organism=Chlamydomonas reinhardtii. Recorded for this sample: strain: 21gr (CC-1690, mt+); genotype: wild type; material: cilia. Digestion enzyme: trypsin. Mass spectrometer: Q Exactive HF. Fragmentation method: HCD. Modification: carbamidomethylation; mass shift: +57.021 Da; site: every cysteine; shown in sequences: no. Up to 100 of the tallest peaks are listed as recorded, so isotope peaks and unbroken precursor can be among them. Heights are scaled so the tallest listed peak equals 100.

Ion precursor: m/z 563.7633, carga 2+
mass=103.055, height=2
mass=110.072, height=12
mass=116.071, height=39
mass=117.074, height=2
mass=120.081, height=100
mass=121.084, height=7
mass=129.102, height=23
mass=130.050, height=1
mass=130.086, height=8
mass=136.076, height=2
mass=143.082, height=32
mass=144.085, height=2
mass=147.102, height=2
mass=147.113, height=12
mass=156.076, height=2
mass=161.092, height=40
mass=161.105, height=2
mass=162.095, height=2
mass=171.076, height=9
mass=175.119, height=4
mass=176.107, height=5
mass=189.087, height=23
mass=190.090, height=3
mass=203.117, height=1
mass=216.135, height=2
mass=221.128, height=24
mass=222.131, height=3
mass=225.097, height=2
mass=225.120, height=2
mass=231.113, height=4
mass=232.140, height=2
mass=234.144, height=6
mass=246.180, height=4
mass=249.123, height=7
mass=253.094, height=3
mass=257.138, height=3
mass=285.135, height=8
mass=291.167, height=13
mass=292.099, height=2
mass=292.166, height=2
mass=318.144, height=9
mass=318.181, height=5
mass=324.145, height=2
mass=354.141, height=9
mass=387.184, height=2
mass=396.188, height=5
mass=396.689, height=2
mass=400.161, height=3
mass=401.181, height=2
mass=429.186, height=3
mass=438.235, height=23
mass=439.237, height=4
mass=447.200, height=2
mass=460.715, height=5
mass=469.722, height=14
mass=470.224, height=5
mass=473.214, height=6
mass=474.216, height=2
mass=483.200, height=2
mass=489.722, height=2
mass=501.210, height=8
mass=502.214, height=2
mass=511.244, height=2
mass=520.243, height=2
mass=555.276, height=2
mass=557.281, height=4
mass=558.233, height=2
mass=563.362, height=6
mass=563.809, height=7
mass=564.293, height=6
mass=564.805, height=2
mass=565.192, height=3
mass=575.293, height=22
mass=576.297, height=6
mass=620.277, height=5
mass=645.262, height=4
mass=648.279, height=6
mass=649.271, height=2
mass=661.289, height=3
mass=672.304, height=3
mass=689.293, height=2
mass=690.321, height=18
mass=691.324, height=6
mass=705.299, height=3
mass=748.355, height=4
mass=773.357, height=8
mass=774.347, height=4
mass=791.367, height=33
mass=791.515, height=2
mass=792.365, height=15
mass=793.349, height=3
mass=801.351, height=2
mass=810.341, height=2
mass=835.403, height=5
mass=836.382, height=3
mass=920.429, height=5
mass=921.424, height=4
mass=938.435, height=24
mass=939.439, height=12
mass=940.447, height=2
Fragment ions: 147.113 y1; 234.144 y2; 291.167 y3; 438.235 y4; 575.293 y5; 690.321 y6; 791.367 y7; 396.188 y7++; 938.435 y8; 469.722 y8++; 520.243 y9++; 189.087 b2; 689.293 b6; 129.102 y1-H2O; 130.086 y1-NH3; 216.135 y2-H2O; 557.281 y5-H2O; 672.304 y6-H2O; 773.357 y7-H2O; 774.347 y7-NH3; 387.184 y7-H2O++; 920.429 y8-H2O; 460.715 y8-H2O++; 511.244 y9-H2O++; 171.076 b2-H2O; 318.144 b3-H2O; 161.092 a2; 661.289 a6; 221.128 int TF-CO; 225.097 int DH-CO; 231.113 int TF-H2O; 249.123 int TF; 253.094 int DH; 257.138 int HF-CO; 285.135 int HF; 354.141 int TDH; 400.161 int DHF; 429.186 int HFGS; 501.210 int FTDH; 110.072 immonium H; 120.081 immonium F; 121.084 immonium F isotope; 162.095 a2 isotope; 190.090 b2 isotope; 222.131 int TF-CO isotope; 396.689 y7++ isotope; 439.237 y4 isotope; 470.224 y8++ isotope; 502.214 int FTDH isotope; 576.297 y5 isotope; 691.324 y6 isotope; 792.365 y7 isotope; 921.424 y8-H2O isotope; 939.439 y8 isotope; 940.447 y8 2nd isotope
Top candidate: STFTDHFGSK (prob. 99%)
Mods: none | Share of listed intensity explained: 75% | Bond coverage: 9 of 9 | Protein match: Flagellar associated protein (CHLRE_05g238280v5, A0A2K3DSZ7) | Protein's organism: Chlamydomonas reinhardtii | Order taken from the database: none